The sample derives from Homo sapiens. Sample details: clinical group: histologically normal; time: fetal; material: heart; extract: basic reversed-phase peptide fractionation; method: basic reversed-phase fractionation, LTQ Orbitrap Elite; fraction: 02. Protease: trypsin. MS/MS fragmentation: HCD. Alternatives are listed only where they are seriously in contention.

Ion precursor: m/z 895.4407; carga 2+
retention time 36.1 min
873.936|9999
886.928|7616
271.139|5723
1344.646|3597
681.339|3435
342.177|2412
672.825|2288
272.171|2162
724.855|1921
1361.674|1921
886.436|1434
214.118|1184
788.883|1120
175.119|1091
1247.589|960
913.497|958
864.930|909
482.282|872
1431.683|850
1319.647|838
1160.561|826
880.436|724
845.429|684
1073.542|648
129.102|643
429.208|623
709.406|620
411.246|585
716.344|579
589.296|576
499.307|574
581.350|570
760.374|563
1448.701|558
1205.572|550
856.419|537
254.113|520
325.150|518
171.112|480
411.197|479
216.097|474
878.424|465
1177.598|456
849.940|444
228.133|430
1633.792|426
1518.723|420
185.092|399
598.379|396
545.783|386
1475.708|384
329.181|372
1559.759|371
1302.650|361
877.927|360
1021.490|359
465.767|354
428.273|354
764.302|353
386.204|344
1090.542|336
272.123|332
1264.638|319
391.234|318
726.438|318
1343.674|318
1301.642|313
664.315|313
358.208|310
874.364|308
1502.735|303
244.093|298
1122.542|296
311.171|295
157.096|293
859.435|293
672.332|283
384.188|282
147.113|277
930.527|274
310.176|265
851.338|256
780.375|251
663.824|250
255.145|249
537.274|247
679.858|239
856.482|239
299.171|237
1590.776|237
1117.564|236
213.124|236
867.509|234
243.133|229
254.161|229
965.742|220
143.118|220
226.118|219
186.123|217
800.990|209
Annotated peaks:
mz,ion
175.119,y1+ +R
272.171,y2+ +P
428.273,y3+ +R
499.307,y4+ +A
598.379,y5+ +V
726.438,y6+ +Q
930.527,y8+ +GF
465.767,y8++
545.783,y9++ +C[+57.0215]
1177.598,y10+ +S
589.296,y10++
1361.674,y12+ +PS
681.339,y12++
1448.701,y13+ +S
724.855,y13++
760.374,y14++ +A
788.883,y15++ +G
845.429,y16++ +L
214.118,b2+ +[+43.0058]-GL
271.139,b3+ +G
342.177,b4+ +A
429.208,b5+ +S
1518.723,b15+
254.161,y2-H2O+
255.145,y2-NH3+
411.246,y3-NH3+
482.282,y4-NH3+
581.350,y5-NH3+
709.406,y6-NH3+
856.482,y7-NH3+
913.497,y8-NH3+
1073.542,y9-NH3+
537.274,y9-NH3++
1160.561,y10-NH3+
1247.589,y11-NH3+
1343.674,y12-H2O+
1344.646,y12-NH3+
672.332,y12-H2O++
672.825,y12-NH3++
1431.683,y13-NH3+
716.344,y13-NH3++
780.375,y15-NH3++
411.197,b5-H2O+
186.123,a2+
886.436,precursor-H2O++
886.928,precursor-NH3++
143.118,int LG-CO
157.096,int SP-CO
171.112,int LG
185.092,int SP
216.097,int GAS
228.133,int QV
254.113,int SPS-H2O
272.123,int SPS
299.171,int QVA
329.181,int LGAS
Ranking:
1. [+43.0058]-GLGASPSSC[+57.0215]GFQVARPR (0.99)
Chemical formula: C74H120N26O24S
Precursor mass error: -1.2 ppm
Protein's organism: Homo sapiens